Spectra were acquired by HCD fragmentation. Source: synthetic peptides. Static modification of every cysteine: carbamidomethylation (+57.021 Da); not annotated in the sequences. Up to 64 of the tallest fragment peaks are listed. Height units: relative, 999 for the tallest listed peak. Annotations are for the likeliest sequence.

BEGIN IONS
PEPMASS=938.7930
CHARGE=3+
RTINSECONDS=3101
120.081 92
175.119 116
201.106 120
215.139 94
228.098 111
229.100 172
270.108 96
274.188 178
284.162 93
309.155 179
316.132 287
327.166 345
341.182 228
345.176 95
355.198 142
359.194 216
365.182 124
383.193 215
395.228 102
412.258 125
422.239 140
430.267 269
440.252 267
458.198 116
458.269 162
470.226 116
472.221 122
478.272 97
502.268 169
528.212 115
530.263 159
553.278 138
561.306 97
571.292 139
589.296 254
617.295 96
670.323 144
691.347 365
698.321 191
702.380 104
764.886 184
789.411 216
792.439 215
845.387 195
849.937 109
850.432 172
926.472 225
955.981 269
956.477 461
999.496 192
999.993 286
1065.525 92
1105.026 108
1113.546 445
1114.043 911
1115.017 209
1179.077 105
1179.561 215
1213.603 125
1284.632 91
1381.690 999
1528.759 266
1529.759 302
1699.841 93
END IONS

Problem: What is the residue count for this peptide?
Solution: 27 residues long.

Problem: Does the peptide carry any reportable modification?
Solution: None to report.

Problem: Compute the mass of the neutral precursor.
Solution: Multiplying (m/z − 1.00728) by 3 gives a neutral mass of 2813.357 Da.

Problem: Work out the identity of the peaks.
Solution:
120.081  imm F
175.119  y1
201.106  int(MP-CO)
215.139  int(TI)
229.100  int(MP)
270.108  int(PDG)
274.188  y2
316.132  int(PMS)
327.166  b4-H2O
345.176  b4
359.194  int(GSTI)
383.193  int(PDGL)
440.252  b5-H2O
528.212  int(PMSPD)
530.263  int(PDGLF)
561.306  a6
571.292  b6-H2O
589.296  b6
691.347  y13^2
702.380  y6
764.886  y14^2
789.411  y7
849.937  y16^2
850.432  y16^2 13C
926.472  y8
955.981  y18^2
956.477  y18^2 13C
999.496  y19^2
999.993  y19^2 13C
1105.026  y21-NH3^2
1113.546  b22^2
1114.043  b22^2 13C
1213.603  y11
1284.632  y12
1381.690  y13
1528.759  y14
1529.759  y14 13C

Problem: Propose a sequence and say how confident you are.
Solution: VGSTIMPMSPDGLFPAVGMHSLGEEVR, firm, 99%

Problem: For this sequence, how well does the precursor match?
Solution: Calculated m/z 938.7923 implies an error of +0.8 ppm.

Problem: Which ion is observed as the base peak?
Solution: m/z 1381.690 is due to y13, that is, the last 13 residues (PAVGMHSLGEEVR), charge 1+.

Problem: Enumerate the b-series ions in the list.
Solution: b4, b6 and b22.

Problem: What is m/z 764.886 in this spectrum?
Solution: The m/z 764.886 peak is y14^2, meaning the last 14 residues (FPAVGMHSLGEEVR), charge 2+.